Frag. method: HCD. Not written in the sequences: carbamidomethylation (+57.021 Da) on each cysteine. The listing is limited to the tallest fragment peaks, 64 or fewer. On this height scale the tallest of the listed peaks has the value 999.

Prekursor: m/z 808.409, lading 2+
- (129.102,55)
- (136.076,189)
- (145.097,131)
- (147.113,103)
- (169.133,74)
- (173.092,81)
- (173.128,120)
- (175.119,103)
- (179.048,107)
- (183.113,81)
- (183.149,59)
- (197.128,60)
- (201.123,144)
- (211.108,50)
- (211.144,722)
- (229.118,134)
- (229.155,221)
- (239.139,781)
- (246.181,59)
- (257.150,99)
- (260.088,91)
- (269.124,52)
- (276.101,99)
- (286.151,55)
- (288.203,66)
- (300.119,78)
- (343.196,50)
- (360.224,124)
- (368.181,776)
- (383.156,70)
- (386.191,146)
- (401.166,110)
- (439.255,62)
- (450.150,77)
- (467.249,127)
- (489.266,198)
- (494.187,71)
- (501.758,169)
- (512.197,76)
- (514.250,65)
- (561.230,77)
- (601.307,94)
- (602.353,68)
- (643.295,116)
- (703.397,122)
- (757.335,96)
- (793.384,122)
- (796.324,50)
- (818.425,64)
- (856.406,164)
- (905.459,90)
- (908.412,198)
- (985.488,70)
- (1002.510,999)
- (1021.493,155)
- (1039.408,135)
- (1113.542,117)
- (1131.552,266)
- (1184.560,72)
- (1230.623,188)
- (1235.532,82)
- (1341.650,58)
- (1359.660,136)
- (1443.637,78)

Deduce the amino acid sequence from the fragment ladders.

Since the precursor at m/z 808.409 has charge 2+, its neutral mass is 1614.803 Da.

y fragments, read from the C-terminus, starting with one water and one proton (19.018):
y1 147.113: +128.095 = K
y2 246.181: +99.068 = V
y3 360.224: +114.043 = N
y4 489.266: +129.042 = E
y5 602.353: +113.087 = L/I
y6 703.397: +101.044 = T
y7 818.425: +115.028 = D
y8 905.459: +87.034 = S
y9 1002.510: +97.051 = P
y10 1131.552: +129.042 = E
y11 1230.623: +99.071 = V
y12 1359.660: +129.037 = E
Beyond the last y ion, up to the whole peptide (MH+): 256.15 = a gap, perhaps K + Q

Starting from a proton (1.007), the b series reads from the N-terminus:
b2 257.150: +256.143 = a gap, perhaps K + Q
b3 386.191: +129.041 = E

Reading, N- to C-terminus: [256.143 Da]EVEPSDTLENVK (unresolved stretches are given as masses). Each L may be isoleucine.

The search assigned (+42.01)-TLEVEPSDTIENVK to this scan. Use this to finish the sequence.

256.143 = (+42.01)-TL (calculated 256.142)
Its calculated mass is 1614.799 Da, and the precursor gives 1614.803.

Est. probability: 99%
Fragment annotation:
| m/z | ion |
|---|---|
| 1002.51 | y9 |
| 239.14 | b2-H2O |
| 368.18 | b3-H2O |
| 1131.55 | y10 |
| 229.16 | a2 |
| 489.27 | y4 |
| 1230.62 | y11 |
| 501.76 | y9^2 |
| 386.19 | b3 |
| 201.12 | EV-CO internal |
| 1359.66 | y12 |
| 229.12 | EV internal |
| 467.25 | b4-H2O |
| 360.22 | y3 |
| 703.40 | y6 |
| 1113.54 | y10-H2O |
| 643.30 | PSDTIE internal |
| 401.17 | PSDT internal |
| 147.11 | y1 |
| 257.15 | b2 |
| 905.46 | y8 |
| 300.12 | PSD internal |
| 985.49 | y9-NH3 |
| 602.35 | y5 |
| 514.25 | PSDTI internal |
| 818.43 | y7 |
| 246.18 | y2 |
| 1341.65 | y12-H2O |
| 129.10 | y1-H2O |
| 211.11 | EV-H2O internal |
| 343.20 | y3-NH3 |